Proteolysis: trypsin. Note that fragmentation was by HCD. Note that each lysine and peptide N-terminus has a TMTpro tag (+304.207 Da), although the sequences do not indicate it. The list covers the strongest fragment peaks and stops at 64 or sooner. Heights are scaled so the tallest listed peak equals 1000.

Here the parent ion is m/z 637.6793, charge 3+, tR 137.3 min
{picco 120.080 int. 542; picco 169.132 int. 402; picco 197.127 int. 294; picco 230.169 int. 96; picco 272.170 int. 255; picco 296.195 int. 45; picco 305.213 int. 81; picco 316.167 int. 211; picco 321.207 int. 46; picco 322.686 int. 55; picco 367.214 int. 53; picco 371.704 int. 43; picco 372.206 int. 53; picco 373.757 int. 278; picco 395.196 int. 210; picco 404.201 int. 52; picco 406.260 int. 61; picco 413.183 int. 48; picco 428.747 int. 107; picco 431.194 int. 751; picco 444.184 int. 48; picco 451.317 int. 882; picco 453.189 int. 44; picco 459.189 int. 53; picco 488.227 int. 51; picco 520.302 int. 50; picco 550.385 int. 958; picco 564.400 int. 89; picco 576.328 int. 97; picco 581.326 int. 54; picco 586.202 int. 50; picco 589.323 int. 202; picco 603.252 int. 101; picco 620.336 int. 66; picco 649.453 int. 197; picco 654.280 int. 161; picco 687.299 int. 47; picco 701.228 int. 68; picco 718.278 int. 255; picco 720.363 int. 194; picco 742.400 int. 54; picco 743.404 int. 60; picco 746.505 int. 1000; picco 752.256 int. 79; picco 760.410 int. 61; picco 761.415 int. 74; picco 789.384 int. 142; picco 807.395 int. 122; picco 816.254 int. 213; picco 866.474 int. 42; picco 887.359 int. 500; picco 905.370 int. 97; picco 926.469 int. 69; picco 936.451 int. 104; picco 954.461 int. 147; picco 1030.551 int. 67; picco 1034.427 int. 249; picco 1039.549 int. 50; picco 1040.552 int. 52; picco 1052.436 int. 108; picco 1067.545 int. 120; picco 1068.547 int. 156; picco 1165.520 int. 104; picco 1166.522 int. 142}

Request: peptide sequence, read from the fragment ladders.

The precursor, m/z 637.6793 with charge state 3+, has neutral mass 1910.016 Da.

From the C-terminus, the y series, with water plus one proton (19.018) as its origin:
y1 451.317: +432.299 = K(+304.21)
y2 550.385: +99.068 = V
y3 649.453: +99.068 = V
y4 746.505: +97.052 = P
End of the y ladder to MH+: 1164.52 = unidentified residues

Take a proton (1.007) as the start and read the b series from the N-terminus:
b1 406.260: +405.253 = T with the terminal +304.21
b2 520.302: +114.042 = N
b3 687.299: +166.997 = S(+79.97)
b5 905.370: +218.071 = maybe A + M(+15.99), or M + S; order not shown
b6 1052.436: +147.066 = F
b7 1165.520: +113.084 = L/I

What the steps support is TNS[Phospho][218.071 Da]FLPVVK; they leave the rest open. Leu and Ile weigh the same, so both are written L.

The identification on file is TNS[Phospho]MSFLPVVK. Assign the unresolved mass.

218.071 = MS (calculated 218.073)
Calculated mass 1910.023 Da; observed 1910.016 Da.

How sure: 0.99
Fragment matches: 451.317 [y1+] | 550.385 [y2+] | 649.453 [y3+] | 746.505 [y4+] | 373.757 [y4++] | 406.260 [b1+] | 520.302 [b2+] | 687.299 [b3+] | 905.370 [b5+] | 1052.436 [b6+] | 1165.520 [b7+] | 589.323 [b3-H3PO4+] | 720.363 [b4-H3PO4+] | 807.395 [b5-H3PO4+] | 887.359 [b5-H2O+] | 954.461 [b6-H3PO4+] | 1034.427 [b6-H2O+] | 1067.545 [b7-H3PO4+] | 169.132 [PV-CO internal] | 197.127 [PV internal] | 296.195 [PVV internal] | 120.080 [immonium F] | 305.213 [whole tag] | 1068.547 [b7-H3PO4+ iso1] | 1166.522 [b7+ iso1]